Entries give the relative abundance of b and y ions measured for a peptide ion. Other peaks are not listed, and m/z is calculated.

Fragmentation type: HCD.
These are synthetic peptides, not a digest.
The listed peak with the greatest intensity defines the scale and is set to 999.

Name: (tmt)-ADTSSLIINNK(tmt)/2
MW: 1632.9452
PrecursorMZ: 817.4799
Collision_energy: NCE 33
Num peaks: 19
301.207 320 b1
376.276 400 y1
416.234 999 b2
472.311 20 y6++
490.319 370 y2
517.282 220 b3
604.362 689 y3
691.346 400 b5
717.446 619 y4
804.430 729 b6
830.530 330 y5
917.514 679 b7
943.614 120 y6
1030.598 380 b8
1117.678 100 y8
1144.641 100 b9
1218.725 180 y9
1258.684 50 b10
1333.752 60 y10

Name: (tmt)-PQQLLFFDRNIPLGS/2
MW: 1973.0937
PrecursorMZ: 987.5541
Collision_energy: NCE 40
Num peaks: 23
106.050 20 y1
276.155 100 y3
327.223 50 b1
373.208 460 y4
455.282 629 b2
486.292 40 y5
583.340 999 b3
687.890 330 b9++
696.424 859 b4
744.912 260 b10++
756.436 869 y7
801.454 40 b11++
809.508 709 b5
871.463 80 y8
906.522 30 b13++
956.577 410 b6
1018.532 80 y9
1103.645 110 b7
1165.600 110 y10
1218.672 220 b8
1278.684 110 y11
1391.768 90 y12
1519.827 20 y13

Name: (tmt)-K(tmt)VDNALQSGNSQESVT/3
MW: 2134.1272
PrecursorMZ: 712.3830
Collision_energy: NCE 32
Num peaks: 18
120.066 40 y1
219.134 80 y2
401.265 130 b3++
458.287 50 b4++
493.805 190 b5++
550.347 549 b6++
587.428 30 b1
614.377 999 b7++
657.893 290 b8++
686.403 390 b9++
743.425 739 b10++
786.941 569 b11++
801.523 60 b3
850.970 210 b12++
915.492 160 b13++
959.008 80 b14++
1099.688 60 b6
1227.746 70 b7

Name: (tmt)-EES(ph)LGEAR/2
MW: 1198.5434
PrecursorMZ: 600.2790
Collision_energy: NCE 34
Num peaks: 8
175.119 400 y1
246.156 999 y2
359.213 110 b1
375.199 30 y3
432.220 120 y4
488.255 120 b2
545.304 280 y5
954.402 70 b6

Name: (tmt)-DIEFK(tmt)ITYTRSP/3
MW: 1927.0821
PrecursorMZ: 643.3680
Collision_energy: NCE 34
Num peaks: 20
116.071 483 y1
203.103 451 y2
345.197 951 b1
359.204 81 y3
458.281 290 b2
460.251 290 y4
546.329 983 b5++
587.324 564 b3
597.856 129 y8++
602.871 999 b6++
623.315 177 y5
653.395 773 b7++
671.390 725 y9++
724.362 370 y6
734.392 81 b4
734.926 387 b8++
735.911 354 y10++
785.450 403 b9++
792.453 709 y11++
837.446 387 y7

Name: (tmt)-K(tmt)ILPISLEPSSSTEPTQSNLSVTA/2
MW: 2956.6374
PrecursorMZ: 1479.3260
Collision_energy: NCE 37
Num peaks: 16
191.103 40 y2
587.428 569 b1
700.512 559 b2
813.596 999 b3
856.024 10 b12++
906.548 20 b13++
910.649 60 b4
971.069 80 b14++
1017.521 30 y10
1023.733 280 b5
1110.765 190 b6
1223.849 170 b7
1234.686 10 b19++
1352.892 559 b8
1536.977 20 b10
1941.131 20 b14

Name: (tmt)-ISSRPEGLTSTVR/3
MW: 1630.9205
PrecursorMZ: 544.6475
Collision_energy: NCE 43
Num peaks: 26
175.119 999 y1
274.187 100 y2
337.213 150 b4++
343.254 320 b1
375.235 60 y3
385.740 20 b5++
430.286 240 b2
450.261 120 b6++
462.267 140 y4
478.772 170 b7++
480.261 60 y9++
517.318 150 b3
535.314 100 b8++
558.312 10 y10++
563.315 230 y5
585.838 90 b9++
601.828 20 y11++
629.354 100 b10++
645.344 80 y12++
673.419 20 b4
676.399 60 y6
679.878 60 b11++
729.412 60 b12++
733.420 310 y7
862.463 120 y8
959.516 300 y9

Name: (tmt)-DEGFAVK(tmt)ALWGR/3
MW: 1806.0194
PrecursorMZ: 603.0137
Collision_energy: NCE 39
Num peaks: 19
175.119 60 y1
232.140 20 y2
345.197 50 b1
418.220 20 y3
474.240 30 b2
480.303 10 y6++
529.837 10 y7++
531.261 20 b3
565.356 10 y8++
602.341 30 y5
603.350 999 b7++
638.869 100 b8++
667.401 30 y10++
678.330 30 b4
695.411 60 b9++
731.922 40 y11++
749.367 30 b5
816.961 30 b11++
848.435 20 b6

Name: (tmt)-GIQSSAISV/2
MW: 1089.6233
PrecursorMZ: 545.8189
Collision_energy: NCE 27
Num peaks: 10
118.086 60 y1
205.118 709 y2
318.202 60 y3
400.276 20 b2
528.334 50 b3
615.366 40 b4
702.398 120 b5
773.435 999 b6
886.520 569 b7
973.552 40 b8